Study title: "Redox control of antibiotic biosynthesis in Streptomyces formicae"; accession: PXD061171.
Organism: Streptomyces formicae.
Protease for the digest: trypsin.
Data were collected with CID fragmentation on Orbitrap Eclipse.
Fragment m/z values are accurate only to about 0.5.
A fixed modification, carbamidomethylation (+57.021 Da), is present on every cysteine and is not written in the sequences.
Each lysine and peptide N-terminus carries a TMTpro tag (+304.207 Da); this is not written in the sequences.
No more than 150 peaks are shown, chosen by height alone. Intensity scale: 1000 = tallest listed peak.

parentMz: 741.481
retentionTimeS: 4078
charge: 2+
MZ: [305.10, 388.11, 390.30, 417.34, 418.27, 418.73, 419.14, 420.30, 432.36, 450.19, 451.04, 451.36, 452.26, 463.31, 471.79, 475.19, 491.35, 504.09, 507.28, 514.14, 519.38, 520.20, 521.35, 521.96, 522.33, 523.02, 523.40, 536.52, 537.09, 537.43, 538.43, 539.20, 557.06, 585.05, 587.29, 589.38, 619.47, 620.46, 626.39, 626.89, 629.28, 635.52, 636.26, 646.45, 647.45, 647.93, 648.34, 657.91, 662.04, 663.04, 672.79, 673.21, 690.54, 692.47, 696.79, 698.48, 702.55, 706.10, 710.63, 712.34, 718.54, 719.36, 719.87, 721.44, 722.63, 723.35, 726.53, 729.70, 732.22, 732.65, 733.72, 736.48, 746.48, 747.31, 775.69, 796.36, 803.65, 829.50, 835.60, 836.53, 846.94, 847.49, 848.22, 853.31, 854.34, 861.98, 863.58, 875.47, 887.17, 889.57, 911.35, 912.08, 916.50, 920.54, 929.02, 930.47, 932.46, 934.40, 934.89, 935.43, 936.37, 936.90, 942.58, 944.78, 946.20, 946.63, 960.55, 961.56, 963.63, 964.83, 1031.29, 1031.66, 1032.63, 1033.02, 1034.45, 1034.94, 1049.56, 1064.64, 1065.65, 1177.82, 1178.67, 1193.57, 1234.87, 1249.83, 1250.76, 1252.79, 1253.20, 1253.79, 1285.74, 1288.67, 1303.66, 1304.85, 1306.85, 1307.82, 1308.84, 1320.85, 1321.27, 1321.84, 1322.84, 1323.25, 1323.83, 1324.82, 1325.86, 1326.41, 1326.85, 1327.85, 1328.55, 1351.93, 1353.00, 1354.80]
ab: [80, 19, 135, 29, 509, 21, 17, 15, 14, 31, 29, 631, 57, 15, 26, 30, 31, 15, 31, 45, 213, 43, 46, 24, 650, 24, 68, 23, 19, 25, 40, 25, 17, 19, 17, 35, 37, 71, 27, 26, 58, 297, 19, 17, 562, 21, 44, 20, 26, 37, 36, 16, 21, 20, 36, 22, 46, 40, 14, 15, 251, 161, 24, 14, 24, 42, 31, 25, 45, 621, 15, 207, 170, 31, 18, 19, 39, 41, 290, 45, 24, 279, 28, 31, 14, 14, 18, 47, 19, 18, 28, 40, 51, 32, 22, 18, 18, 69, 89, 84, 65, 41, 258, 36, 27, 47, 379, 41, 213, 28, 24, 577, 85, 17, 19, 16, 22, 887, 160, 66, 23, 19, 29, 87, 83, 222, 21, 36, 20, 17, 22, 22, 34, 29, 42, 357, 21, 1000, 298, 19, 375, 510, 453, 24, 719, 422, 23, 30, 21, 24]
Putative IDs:
1) LTQVTLAK	99%
Chemical formula: C55[13C]14H122N12[15N]4O18 | Theoretical neutral mass: 1480.9474 Da | Share of listed intensity explained: 49% | Protein match: N-acetyltransferase domain-containing protein (KY5_1350c, A0A291Q4D2) | Species: Streptomyces formicae
What each peak is: 390.30 a1, 418.27 b1, 451.36 y1, 452.26 y1 13C, 491.35 a2, 519.38 b2, 520.20 b2 13C, 522.33 y2, 619.47 a3, 635.52 y3, 647.45 b3, 718.54 y4-H2O or a4, 732.65 prec-H2O++, 736.48 y4, 746.48 b4, 747.31 b4 13C, 829.50 b5-H2O, 835.60 y5, 836.53 y5 13C, 847.49 b5, 942.58 b6-H2O, 946.63 y6-NH3, 960.55 b6, 961.56 b6 13C, 963.63 y6, 1031.66 b7, 1032.63 b7 13C, 1064.64 y7, 1065.65 y7 13C